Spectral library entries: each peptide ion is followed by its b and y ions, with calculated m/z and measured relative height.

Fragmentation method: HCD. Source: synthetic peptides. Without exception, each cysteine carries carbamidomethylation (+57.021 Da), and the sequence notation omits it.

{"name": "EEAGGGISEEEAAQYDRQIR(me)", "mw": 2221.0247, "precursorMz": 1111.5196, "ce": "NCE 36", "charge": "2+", "peaks": {"189.135": [970, "y1"], "259.092": [140, "b2"], "302.219": [90, "y2"], "430.277": [120, "y3"], "501.194": [130, "b6"], "586.378": [790, "y4"], "632.326": [420, "y10 2+"], "696.847": [310, "y11 2+"], "804.884": [100, "y13 2+"], "889.937": [120, "y15 2+"], "918.448": [100, "y16 2+"], "946.958": [250, "y17 2+"], "982.477": [1000, "y18 2+"], "1046.998": [410, "y19 2+"]}}

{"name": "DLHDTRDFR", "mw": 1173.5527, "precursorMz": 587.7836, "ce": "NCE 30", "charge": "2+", "peaks": {"175.119": [100, "y1"], "322.187": [1000, "y2"], "347.685": [90, "y5 2+"], "366.177": [40, "b3"], "473.728": [50, "y7 2+"], "481.204": [60, "b4"], "530.270": [220, "y8 2+"], "694.363": [60, "y5"], "738.353": [90, "b6"], "853.380": [560, "b7"], "1000.448": [30, "b8"]}}

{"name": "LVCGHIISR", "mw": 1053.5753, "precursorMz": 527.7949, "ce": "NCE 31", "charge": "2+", "peaks": {"175.119": [50, "y1"], "213.160": [160, "b2"], "262.151": [80, "y2"], "313.193": [120, "y5 2+"], "341.703": [40, "y6 2+"], "373.190": [50, "b3"], "375.235": [120, "y3"], "421.719": [790, "y7 2+"], "471.253": [340, "y8 2+"], "488.319": [150, "y4"], "567.271": [50, "b5"], "625.378": [130, "y5"], "680.355": [50, "b6"], "682.399": [360, "y6"], "793.439": [20, "b7"], "842.430": [1000, "y7"], "941.499": [60, "y8"]}}

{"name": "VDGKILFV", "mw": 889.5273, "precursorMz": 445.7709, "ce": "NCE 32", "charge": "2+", "peaks": {"118.086": [1000, "y1"], "215.103": [750, "b2"], "265.155": [920, "y2"], "272.124": [40, "b3"], "378.239": [70, "y3"], "400.219": [230, "b4"], "491.323": [40, "y4"], "513.303": [640, "b5"], "619.418": [70, "y5"], "626.387": [680, "b6"], "676.439": [550, "y6"], "773.456": [350, "b7"], "791.466": [860, "y7"]}}

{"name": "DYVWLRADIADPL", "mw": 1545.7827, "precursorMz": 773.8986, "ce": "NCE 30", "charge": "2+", "peaks": {"229.155": [1000, "y2"], "279.098": [120, "b2"], "344.182": [110, "y3"], "378.166": [50, "b3"], "564.245": [10, "b4"], "833.430": [20, "b6"], "870.468": [30, "y8"], "904.468": [20, "b7"], "983.552": [30, "y9"], "1019.495": [110, "b8"], "1132.579": [60, "b9"], "1169.631": [60, "y10"], "1203.616": [150, "b10"], "1268.700": [20, "y11"], "1318.643": [650, "b11"]}}

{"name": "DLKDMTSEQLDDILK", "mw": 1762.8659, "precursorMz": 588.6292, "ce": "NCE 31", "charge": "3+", "peaks": {"147.113": [350, "y1"], "229.118": [210, "b2"], "260.197": [330, "y2"], "352.668": [30, "b6 2+"], "357.213": [30, "b3"], "358.713": [50, "y6 2+"], "373.281": [140, "y3"], "422.742": [50, "y7 2+"], "460.705": [30, "b8 2+"], "472.240": [170, "b4"], "487.264": [10, "y8 2+"], "488.308": [190, "y4"], "603.335": [780, "y5"], "704.328": [270, "b6"], "716.419": [1000, "y6"], "768.385": [90, "y13 2+"], "791.360": [190, "b7"], "844.477": [450, "y7"], "920.403": [130, "b8"], "973.520": [110, "y8"], "1048.462": [100, "b9"], "1060.552": [70, "y9"]}}

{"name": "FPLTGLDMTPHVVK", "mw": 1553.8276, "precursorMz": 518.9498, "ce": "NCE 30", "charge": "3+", "peaks": {"147.113": [230, "y1"], "173.128": [20, "y3 2+"], "245.128": [220, "b2"], "246.181": [130, "y2"], "290.184": [330, "y5 2+"], "340.708": [60, "y6 2+"], "345.250": [110, "y3"], "358.213": [60, "b3"], "406.228": [60, "y7 2+"], "459.260": [50, "b4"], "463.742": [40, "y8 2+"], "482.309": [190, "y4"], "516.282": [70, "b5"], "520.284": [60, "y9 2+"], "548.795": [80, "y10 2+"], "579.361": [1000, "y5"], "599.318": [180, "y11 2+"], "605.800": [100, "b11 2+"], "629.366": [60, "b6"], "655.334": [60, "b12 2+"], "655.860": [80, "y12 2+"], "680.409": [220, "y6"], "704.387": [150, "y13 2+"], "704.868": [150, "b13 2+"], "744.393": [390, "b7"], "811.449": [180, "y7"], "875.433": [80, "b8"], "926.476": [250, "y8"], "1039.560": [40, "y9"], "1096.582": [110, "y10"], "1197.630": [70, "y11"]}}

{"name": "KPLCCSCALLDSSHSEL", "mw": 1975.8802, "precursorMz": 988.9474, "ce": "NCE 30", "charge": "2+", "peaks": {"226.155": [240, "b2"], "339.239": [230, "b3"], "348.177": [30, "y3"], "485.235": [580, "y4"], "499.270": [110, "b4"], "545.746": [80, "b9 2+"], "572.267": [180, "y5"], "602.288": [60, "b10 2+"], "659.300": [560, "y6"], "659.801": [90, "y12 2+"], "746.332": [70, "b6"], "774.326": [380, "y7"], "815.363": [600, "b14 2+"], "819.831": [40, "y14 2+"], "858.879": [910, "b15 2+"], "876.373": [50, "y15 2+"], "887.411": [340, "y8"], "906.363": [100, "b7"], "923.400": [1000, "b16 2+"], "924.900": [550, "y16 2+"], "977.400": [200, "b8"], "1000.495": [130, "y9"], "1071.532": [70, "y10"], "1090.484": [420, "b9"], "1203.568": [280, "b10"], "1231.562": [40, "y11"], "1318.595": [380, "y12"], "1405.627": [100, "b12"], "1492.659": [180, "b13"]}}

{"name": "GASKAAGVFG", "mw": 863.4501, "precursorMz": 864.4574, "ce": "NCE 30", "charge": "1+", "peaks": {"344.193": [140, "b4"], "415.230": [780, "b5"], "486.267": [630, "b6"], "543.289": [290, "b7"], "642.357": [1000, "b8"], "649.367": [90, "y7"], "789.425": [310, "b9"]}}